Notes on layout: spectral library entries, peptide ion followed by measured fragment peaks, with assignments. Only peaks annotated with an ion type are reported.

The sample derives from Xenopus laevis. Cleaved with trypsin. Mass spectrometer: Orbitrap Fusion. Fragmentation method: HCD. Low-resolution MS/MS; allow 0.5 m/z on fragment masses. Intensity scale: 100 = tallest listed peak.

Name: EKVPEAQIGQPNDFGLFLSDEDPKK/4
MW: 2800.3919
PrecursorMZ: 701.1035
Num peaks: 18
129.08 93 y1-H2O
147.04 41 y1
339.29 26 b3-H2O
357.24 40 b3
372.21 93 y3
466.22 68 y12^3+ or y8^2+
470.29 25 y4-NH3
565.22 28 b5-H2O
574.60 29 y15^3+
616.26 63 y5
636.33 30 b6-H2O or y17^3+
782.36 34 b7
783.54 36 y21^3+
818.49 50 y7
861.56 100 y15^2+
931.40 37 y8
1078.60 40 y9
1080.67 30 b10
Estimated confidence: almost certain, 98%